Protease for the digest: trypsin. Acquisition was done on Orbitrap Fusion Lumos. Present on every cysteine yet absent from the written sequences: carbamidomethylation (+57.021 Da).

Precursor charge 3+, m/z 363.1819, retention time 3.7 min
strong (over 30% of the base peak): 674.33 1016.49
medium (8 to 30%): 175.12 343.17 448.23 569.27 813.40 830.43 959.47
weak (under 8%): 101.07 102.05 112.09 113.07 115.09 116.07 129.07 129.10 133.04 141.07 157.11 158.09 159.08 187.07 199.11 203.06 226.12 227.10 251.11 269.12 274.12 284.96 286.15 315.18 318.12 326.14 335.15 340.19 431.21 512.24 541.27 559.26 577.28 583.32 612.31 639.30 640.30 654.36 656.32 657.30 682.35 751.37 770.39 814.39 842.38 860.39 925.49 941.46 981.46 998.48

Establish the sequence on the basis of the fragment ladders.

The neutral mass calculated from the precursor m/z 363.1819 and charge 3+ is 1086.524 Da.

From a start of water plus a proton (19.018), the y ions read from the C-terminal end:
y1 175.12: +156.10 = R
y2 335.15: +160.03 = C(+57.02)
y3 448.23: +113.08 = L/I
y4 577.28: +129.05 = E
y5 674.33: +97.05 = P
y6 830.43: +156.10 = R
y7 959.47: +129.04 = E
y8 1016.49: +57.02 = G
What is left from the last y ion to MH+: 71.04 = A

b series, reading in from the N-terminus, initial value a proton (1.007):
b(n) 129.07: +128.06 = a gap consistent with Q, or A + G
b(n) 640.30: +511.23 = a stretch that the mass alone does not identify
End of the b ladder to MH+ - H2O: 429.22 = a stretch that the mass alone does not identify

The peptide matched here is AGERPELCR; its mass is calculated as 1086.524 Da. Caveat: nothing in these steps tells L from I.

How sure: 99%
Assigned peaks:
y1: 175.12
y2: 335.15
y3: 448.23
y4: 577.28
y5: 674.33
y6: 830.43
y7: 959.47
y8: 1016.49
b2: 129.07
b6: 640.30
y1-H2O: 157.11
y1-NH3: 158.09
y2-NH3: 318.12
y3-NH3: 431.21
y4-H2O: 559.26
y5-H2O: 656.32
y5-NH3: 657.30
y6-NH3: 813.40
y7-H2O: 941.46
y8-H2O: 998.48
a2: 101.07
a6: 612.31
int(GE-CO): 159.08
int(GE): 187.07
int(PE-CO): 199.11
int(PE): 227.10
int(ER): 286.15
int(PEL): 340.19
int(GER): 343.17
int(ERPE): 512.24
imm(E): 102.05
imm(R-NH3): 112.09
imm(C(cam)): 133.04